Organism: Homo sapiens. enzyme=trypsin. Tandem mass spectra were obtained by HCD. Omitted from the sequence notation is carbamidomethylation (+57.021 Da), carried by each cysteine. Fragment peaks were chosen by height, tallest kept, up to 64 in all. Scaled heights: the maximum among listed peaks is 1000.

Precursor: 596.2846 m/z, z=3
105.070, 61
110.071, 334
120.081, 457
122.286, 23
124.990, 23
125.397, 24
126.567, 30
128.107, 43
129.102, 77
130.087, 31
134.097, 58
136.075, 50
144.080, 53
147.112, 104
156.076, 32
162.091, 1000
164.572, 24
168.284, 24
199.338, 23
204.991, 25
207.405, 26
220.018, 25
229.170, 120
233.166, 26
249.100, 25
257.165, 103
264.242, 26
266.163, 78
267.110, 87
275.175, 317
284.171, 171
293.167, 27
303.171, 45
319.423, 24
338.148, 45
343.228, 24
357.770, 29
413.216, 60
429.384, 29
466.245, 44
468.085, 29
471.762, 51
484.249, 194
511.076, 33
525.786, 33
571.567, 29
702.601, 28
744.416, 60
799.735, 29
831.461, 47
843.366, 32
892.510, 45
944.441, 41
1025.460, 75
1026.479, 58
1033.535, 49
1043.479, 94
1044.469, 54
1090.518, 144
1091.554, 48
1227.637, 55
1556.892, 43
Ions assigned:
y1 147.112
y2 284.171
y3 413.216
y4 484.249
y6 744.416
y10 1090.518
b2 303.171
y1-H2O 129.102
y1-NH3 130.087
y2-H2O 266.163
y4-H2O 466.245
a1 162.091
a2 275.175
int. EH-H2O 249.100
int. EH 267.110
int. AEH 338.148
imm. H 110.071
imm. F 120.081
Best match: (+42.01)-FLQEHGSDSFLAEHK
Match confidence: 0.99
Modifications: acetylation on the N-terminus | Theoretical neutral mass: 1785.8322 Da | Precursor mass error: -0.1 ppm | Matched intensity: 64% | Bond coverage: 7 of 14 | Neutral mass: 1785.832 Da